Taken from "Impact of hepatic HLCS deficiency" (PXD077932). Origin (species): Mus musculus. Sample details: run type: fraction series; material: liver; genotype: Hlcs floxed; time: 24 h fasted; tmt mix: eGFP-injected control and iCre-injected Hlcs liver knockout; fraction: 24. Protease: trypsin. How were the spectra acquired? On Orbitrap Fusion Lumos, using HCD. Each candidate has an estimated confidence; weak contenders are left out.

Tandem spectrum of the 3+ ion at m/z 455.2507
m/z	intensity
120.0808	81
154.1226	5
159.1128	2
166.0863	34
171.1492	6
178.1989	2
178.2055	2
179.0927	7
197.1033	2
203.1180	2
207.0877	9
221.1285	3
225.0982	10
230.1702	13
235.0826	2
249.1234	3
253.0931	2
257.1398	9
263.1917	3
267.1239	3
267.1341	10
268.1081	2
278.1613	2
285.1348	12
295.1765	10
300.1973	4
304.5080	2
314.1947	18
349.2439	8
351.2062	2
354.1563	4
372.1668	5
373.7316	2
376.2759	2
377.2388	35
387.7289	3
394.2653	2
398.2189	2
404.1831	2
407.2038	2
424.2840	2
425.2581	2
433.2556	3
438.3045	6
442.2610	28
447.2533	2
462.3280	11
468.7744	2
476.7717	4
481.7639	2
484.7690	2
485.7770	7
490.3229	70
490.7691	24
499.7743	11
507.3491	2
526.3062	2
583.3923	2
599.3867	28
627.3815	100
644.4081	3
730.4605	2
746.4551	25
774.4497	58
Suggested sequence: [+229.1629]-FLHFHSVTF
How sure: firm
Modifications: a TMT 6/10/11-plex tag on the N-terminus
Molecular formula: C65[13C]4H95N14[15N]O14
Monoisotopic mass: 1362.7287 Da
Backbone bonds with an ion: 7 of 8
Source protein: 4-hydroxyphenylpyruvate dioxygenase (Hpd, P49429)
Organism: Mus musculus
Peptide ends: one end was not made by the enzyme
Annotated peaks: 166.0863 y1, 267.1341 y2, 377.2388 b1, 490.3229 b2, 627.3815 b3, 314.1947 b3^2, 774.4497 b4, 387.7289 b4^2, 499.7743 b6^2, 249.1234 y2-H2O, 447.2533 b5-H2O^2, 490.7691 b6-H2O^2, 349.2439 a1, 462.3280 a2, 599.3867 a3, 746.4551 a4, 197.1033 internal HS-CO, 207.0877 internal HS-H2O, 225.0982 internal HS, 257.1398 internal HF-CO, 285.1348 internal HF, 354.1563 internal FHS-H2O, 372.1668 internal FHS, 398.2189 internal LHF, 120.0808 Imm-F, 230.1702 whole tag